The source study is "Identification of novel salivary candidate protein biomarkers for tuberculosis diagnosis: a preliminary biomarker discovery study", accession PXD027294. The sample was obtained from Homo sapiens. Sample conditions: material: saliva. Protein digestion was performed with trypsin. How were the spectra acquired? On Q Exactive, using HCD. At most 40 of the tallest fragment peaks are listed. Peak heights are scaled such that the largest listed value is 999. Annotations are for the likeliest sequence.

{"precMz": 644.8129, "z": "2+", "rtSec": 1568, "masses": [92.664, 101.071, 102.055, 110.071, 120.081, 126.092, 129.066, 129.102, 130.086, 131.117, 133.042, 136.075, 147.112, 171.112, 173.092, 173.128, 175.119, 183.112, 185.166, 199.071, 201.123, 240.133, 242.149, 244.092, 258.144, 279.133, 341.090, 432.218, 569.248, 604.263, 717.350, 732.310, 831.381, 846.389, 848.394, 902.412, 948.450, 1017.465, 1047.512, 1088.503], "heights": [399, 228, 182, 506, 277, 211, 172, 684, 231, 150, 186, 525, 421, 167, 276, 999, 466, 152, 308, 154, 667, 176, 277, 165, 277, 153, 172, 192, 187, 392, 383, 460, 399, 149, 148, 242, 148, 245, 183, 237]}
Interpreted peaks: y1 +R 175.12; y4 +EGA 432.22; y6 +GD 604.26; y7 +L 717.35; y8 +E 846.39; y10 +GN 1017.47; y11 +A 1088.50; b2 +SL 201.12; b2-H2O 183.11; a2 173.13; int. LAG 242.15; imm E 102.06
Sequence: SLAGNELGDEGAR
P(correct): 0.99
Lower-ranked matches: -
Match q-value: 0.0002
Source protein: Ribonuclease inhibitor (RNH1, P13489)
Measured neutral mass: 1287.611 Da
Termini: one end was not made by the enzyme
Residues the ladder does not order: S1-L2, G4-N5, G8-D9, E10-A12